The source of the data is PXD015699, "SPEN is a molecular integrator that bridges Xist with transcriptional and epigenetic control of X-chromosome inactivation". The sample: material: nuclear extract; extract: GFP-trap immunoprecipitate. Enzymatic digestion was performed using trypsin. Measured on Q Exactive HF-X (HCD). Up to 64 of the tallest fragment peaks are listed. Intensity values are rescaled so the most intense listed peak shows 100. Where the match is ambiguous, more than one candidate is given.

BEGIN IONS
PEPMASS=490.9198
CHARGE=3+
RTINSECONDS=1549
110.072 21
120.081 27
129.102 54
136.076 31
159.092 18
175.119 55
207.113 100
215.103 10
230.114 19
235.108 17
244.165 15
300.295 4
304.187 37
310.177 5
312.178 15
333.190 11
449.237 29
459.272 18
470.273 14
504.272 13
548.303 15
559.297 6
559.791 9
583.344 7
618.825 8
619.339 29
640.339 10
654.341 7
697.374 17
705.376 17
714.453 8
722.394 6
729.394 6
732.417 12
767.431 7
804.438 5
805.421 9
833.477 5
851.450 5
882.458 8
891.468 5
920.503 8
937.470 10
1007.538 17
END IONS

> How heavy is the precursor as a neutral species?
Take the m/z, subtract 1.00728, multiply what remains by 3, and you get 1469.738 Da.

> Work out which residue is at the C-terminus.
The residue is arginine (R).

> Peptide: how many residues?
13 residues.

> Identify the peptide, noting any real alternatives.
SFTQSSTLAVHHR - very strong

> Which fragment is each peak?
175.119: y(1), 312.178: y(2), 449.237: y(3), 548.303: y(4), 619.339: y(5), 310.177: y(5)^2, 732.417: y(6), 833.477: y(7), 920.503: y(8), 1007.538: y(9), 504.272: y(9)^2, 618.825: y(11)^2, 235.108: b(2), 559.297: y(10)-H2O^2, 559.791: y(10)-NH3^2, 207.113: a(2), 230.114: int(TQ), 110.072: immonium H, 120.081: immonium F

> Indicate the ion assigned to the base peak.
The ion a(2) gives the peak at m/z 207.113; it corresponds to the first 2 residues (SF), charge 1+, minus CO.